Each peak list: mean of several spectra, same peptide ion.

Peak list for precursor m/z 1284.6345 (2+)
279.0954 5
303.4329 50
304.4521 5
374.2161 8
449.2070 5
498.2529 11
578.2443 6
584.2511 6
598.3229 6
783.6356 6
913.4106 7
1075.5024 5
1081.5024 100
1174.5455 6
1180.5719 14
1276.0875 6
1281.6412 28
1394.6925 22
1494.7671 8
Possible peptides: {"DYLGEPVTEAVITVPAYFNDAQR": 0.90}
Molecular formula: C116H174N28O38
Bonds covered: 10 of 22
Protein: Chaperone protein DnaK (dnaK, P0A6Y8)
Organism: Escherichia coli
Order not shown by the fragments: D1-Y2, L3-G4, P6-A10, P15-A16, Y17-D20, A21-R23
Fragment matches: 279.10 = b2 | 374.22 = y3 | 449.21 = b4 | 498.25 = internal-PVTEA | 578.24 = b5 | 913.41 = y7 | 1075.50 = b10 | 1081.50 = y9 | 1174.55 = b11 | 1180.57 = y10 | 1276.09 = p-NH3(2+) | 1281.64 = y11 | 1394.69 = y12

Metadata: This one is from Escherichia coli. The experiment used HCD for fragmentation.